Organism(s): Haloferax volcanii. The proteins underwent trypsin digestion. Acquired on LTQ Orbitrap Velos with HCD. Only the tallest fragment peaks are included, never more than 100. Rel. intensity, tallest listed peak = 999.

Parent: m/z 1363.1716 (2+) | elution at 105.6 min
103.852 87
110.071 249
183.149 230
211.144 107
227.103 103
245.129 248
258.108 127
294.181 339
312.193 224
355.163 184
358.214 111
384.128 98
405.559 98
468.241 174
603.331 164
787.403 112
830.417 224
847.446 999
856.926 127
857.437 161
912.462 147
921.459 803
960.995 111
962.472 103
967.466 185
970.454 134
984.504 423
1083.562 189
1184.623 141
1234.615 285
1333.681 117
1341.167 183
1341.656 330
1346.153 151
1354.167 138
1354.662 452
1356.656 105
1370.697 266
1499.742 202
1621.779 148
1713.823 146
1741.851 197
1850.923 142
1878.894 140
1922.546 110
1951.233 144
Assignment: AGEPLTVTDEGREWTVHPFLFD[-18.0106]AR, 80%; alternatively something unlisted, 20%
Measured neutral mass: 2724.329 Da
Annotated peaks: {"y5": 603.331, "y7": 847.446, "y8": 984.504, "y9": 1083.562, "y10": 1184.623, "y11": 1370.697, "y12": 1499.742, "y14^2+": 856.926, "y15^2+": 921.459, "y21^2+": 1234.615, "b3": 258.108, "b4": 355.163, "b5": 468.241, "b16": 1741.851, "b17": 1878.894, "y7-NH3": 830.417, "y8-NH3": 967.466, "y15-H2O^2+": 912.462, "y16-NH3^2+": 970.454, "parent-H2O^2+": 1354.167, "parent-NH3^2+": 1354.662, "internal PL-CO": 183.149, "internal PL": 211.144, "internal EP": 227.103, "internal PF": 245.129, "internal PLT-H2O": 294.181, "internal PLT": 312.193, "internal PFL": 358.214, "H immonium": 110.071}